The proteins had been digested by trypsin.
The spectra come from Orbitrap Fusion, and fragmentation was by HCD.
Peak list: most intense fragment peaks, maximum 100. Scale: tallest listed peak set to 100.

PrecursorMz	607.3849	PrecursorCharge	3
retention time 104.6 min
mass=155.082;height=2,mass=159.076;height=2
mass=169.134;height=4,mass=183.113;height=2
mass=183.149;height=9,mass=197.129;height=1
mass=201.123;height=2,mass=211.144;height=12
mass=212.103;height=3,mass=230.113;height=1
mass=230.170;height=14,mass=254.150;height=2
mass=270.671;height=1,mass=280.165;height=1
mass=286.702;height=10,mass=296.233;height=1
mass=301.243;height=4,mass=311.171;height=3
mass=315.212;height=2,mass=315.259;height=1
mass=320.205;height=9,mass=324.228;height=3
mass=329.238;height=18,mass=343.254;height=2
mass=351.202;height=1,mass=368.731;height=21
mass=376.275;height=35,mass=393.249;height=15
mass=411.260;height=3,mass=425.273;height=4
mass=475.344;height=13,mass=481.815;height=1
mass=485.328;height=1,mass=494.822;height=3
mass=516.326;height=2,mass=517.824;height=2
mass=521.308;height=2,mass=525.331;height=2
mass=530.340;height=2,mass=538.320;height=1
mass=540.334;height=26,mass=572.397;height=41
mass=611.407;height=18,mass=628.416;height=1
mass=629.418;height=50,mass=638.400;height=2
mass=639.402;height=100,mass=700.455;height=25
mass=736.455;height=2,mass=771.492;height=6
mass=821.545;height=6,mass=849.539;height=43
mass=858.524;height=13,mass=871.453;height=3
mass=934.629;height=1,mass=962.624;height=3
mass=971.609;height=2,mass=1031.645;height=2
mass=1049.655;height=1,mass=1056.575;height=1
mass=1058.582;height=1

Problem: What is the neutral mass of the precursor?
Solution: Subtract 1.00728 from the m/z and multiply the result by 3: 1819.133 Da.

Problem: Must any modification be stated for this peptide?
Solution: Yes. Reportable: a TMT 6/10/11-plex tag on the N-terminus and a TMT 6/10/11-plex tag on K14.

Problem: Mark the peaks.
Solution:
| m/z | ion |
|---|---|
| 376.275 | y1 +K(tmt) |
| 475.344 | y2 +V |
| 572.397 | y3 +P |
| 286.702 | y3^2+ |
| 629.418 | y4 +G |
| 315.212 | y4^2+ |
| 700.455 | y5 +A |
| 771.492 | y6 +A |
| 858.524 | y7 +S |
| 971.609 | y8 +I |
| 329.238 | b1 +(tmt)-V |
| 540.334 | b3 +PN |
| 639.402 | b4 +V |
| 736.455 | b5 +P |
| 849.539 | b6 +L |
| 962.624 | b7 +I |
| 1049.655 | b8 +S |
| 611.407 | y4-H2O |
| 1031.645 | b8-H2O |
| 301.243 | a1 |
| 821.545 | a6 |
| 934.629 | a7 |
| 155.082 | int(GP) |
| 159.076 | int(SA) |
| 169.134 | int(VP-CO) |
| 183.113 | int(IS-H2O) |
| 183.149 | int(PL-CO) |
| 197.129 | int(VP) |
| 201.123 | int(IS) |
| 211.144 | int(PL) |
| 212.103 | int(PN) |
| 230.113 | int(SAA) |
| 254.150 | int(GPV) |
| 311.171 | int(PNV) |
| 324.228 | int(PLI) |
| 411.260 | int(PLIS) |
| 521.308 | int(PNVPL) |
| 230.170 | tag ion |

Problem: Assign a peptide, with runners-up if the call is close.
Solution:
* (tmt)-VPNVPLISAAGPVK(tmt) - 0.99

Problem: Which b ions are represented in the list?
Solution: b1, b3, b4, b5, b6, b7 and b8.

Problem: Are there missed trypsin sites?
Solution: No missed cleavages.